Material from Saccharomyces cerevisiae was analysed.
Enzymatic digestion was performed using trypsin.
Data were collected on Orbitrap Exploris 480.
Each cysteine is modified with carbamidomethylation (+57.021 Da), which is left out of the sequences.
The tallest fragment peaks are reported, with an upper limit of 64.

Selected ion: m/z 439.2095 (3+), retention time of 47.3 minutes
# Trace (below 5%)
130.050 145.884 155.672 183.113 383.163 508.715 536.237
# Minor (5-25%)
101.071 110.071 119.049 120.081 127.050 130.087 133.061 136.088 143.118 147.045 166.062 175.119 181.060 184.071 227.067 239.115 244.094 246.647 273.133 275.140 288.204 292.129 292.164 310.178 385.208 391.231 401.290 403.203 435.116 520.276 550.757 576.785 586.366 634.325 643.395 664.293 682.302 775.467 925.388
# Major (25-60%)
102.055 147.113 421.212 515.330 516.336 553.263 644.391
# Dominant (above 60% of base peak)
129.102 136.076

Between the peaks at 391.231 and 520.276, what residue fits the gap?
A gap of 129.045 fits glutamate (E), residue mass 129.043.

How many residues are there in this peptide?
Residues: 10.

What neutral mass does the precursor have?
(m/z − 1.00728) × 3 = 1314.607 Da.

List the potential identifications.
YKVENEDQYK
Estimated probability: 0.99

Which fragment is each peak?
147.113	y1
310.178	y2
553.263	y4
682.302	y5
925.388	y7
576.785	y9(2+)
292.164	b2
391.231	b3
520.276	b4
634.325	b5
129.102	y1-H2O
130.087	y1-NH3
421.212	y3-NH3
536.237	y4-NH3
664.293	y5-H2O
275.140	b2-NH3
101.071	Q immonium
102.055	E immonium
136.076	Y immonium